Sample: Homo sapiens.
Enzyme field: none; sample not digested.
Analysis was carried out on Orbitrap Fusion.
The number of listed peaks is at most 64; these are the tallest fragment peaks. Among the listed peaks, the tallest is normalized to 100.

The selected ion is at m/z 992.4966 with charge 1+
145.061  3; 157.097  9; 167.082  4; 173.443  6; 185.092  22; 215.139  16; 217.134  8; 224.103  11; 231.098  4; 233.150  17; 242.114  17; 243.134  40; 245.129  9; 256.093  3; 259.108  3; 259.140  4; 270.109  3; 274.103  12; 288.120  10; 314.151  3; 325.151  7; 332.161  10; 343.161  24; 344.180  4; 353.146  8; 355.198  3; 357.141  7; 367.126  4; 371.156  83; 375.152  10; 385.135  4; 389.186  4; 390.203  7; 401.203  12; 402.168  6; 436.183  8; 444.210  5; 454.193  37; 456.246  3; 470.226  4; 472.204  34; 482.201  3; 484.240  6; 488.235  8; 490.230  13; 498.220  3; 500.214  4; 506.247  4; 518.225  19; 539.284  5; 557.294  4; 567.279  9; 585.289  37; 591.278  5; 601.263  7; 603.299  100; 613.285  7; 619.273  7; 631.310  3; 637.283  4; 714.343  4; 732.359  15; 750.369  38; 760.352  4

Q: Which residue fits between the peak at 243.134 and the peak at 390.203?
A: Between the peaks lies a gap of 147.069, matching phenylalanine (F), for which the residue mass is 147.068.

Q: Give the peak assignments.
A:
  233.15 y2 +TI
  506.25 y5 +SGE
  603.30 y6 +P
  750.37 y7 +F
  243.13 b2 +LE
  390.20 b3 +F
  631.31 b6 +PSG
  760.35 b7 +E
  344.18 y3-H2O
  401.20 y4-H2O
  488.24 y5-H2O
  585.29 y6-H2O
  732.36 y7-H2O
  215.14 a2
  224.10 int(PSG-H2O)
  242.11 int(PSG)
  256.09 int(SGE-H2O)
  270.11 int(GET-H2O)
  274.10 int(SGE)
  288.12 int(GET)
  314.15 int(FPS-H2O)
  332.16 int(FPS)
  371.16 int(PSGE)
  375.15 int(SGET)
  389.19 int(FPSG)
  472.20 int(PSGET)

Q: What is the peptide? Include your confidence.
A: {"LEFPSGETI": "firm, 99%"}